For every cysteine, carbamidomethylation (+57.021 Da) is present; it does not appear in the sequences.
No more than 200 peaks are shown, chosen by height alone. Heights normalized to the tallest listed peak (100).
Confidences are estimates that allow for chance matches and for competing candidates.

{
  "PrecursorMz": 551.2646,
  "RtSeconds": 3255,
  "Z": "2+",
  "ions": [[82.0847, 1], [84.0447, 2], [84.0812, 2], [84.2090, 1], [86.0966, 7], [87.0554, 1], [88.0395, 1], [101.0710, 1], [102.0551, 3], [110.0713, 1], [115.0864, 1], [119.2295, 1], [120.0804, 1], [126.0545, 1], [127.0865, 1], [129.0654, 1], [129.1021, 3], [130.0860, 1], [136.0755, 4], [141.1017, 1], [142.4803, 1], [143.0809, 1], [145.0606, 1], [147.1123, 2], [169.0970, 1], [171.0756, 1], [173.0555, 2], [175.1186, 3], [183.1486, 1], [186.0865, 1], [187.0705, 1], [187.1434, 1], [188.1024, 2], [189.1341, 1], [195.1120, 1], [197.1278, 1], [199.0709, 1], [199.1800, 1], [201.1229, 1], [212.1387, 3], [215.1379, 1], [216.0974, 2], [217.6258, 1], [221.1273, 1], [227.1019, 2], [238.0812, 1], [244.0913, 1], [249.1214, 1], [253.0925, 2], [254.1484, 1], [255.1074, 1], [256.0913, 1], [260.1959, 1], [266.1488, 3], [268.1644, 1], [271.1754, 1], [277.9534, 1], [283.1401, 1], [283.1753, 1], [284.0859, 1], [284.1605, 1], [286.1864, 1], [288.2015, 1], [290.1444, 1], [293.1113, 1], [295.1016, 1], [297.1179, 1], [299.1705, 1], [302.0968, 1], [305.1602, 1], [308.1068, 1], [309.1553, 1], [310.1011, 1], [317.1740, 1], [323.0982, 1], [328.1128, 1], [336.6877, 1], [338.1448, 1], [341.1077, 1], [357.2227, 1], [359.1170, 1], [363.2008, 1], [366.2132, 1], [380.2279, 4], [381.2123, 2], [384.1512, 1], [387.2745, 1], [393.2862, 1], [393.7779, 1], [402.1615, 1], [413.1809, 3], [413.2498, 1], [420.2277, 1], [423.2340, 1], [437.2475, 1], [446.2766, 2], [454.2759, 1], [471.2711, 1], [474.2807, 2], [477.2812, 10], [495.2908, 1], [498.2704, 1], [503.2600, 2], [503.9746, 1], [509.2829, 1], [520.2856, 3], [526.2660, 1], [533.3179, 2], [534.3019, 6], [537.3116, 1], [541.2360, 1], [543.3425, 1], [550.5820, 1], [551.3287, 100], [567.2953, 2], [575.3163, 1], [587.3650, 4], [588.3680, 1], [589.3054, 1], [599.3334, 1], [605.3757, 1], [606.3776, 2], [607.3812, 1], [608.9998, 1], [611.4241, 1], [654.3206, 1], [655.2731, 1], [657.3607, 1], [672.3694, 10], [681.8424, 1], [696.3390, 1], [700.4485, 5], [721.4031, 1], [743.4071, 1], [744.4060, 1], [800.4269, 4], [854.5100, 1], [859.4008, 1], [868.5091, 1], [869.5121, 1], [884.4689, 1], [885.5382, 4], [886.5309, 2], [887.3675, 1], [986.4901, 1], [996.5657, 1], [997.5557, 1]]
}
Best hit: N[+0.9840]GEGAPEWLK (99%)
Molecular formula: C49H72N12O17 | Error: +0.7 ppm | Share of listed intensity explained: 19% | Species: Schistosoma mansoni | Observed mass: 1100.515 Da
Interpreted peaks: 84.04: immonium E-H2O | 84.08: immonium K-NH3 | 86.10: immonium L/I | 88.04: a1+ | 102.06: immonium E | 129.10: y1-H2O+ | 130.09: y1-NH3+ | 145.06: a2+ | 147.11: y1+ | 173.06: b2+ | 244.09: internal GEG | 260.20: y2+ | 284.09: b3-H2O+ | 302.10: b3+ | 336.69: y5++ | 341.11: b4-H2O+ | 359.12: b4+ | 363.20: y6-H2O++ | 413.18: internal PEW | 446.28: y3+ | 526.27: internal PEWL | 575.32: y4+ | 672.37: y5+ | 743.41: y6+ | 744.41: y6+ isotope | 800.43: y7+ | 986.49: y9+

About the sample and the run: Derived from Schistosoma mansoni. Recorded for this sample: material: esophageal fragment of adult worm; time: adult, 45 days after mouse infection. The proteins had been digested by trypsin. Run on Q Exactive HF.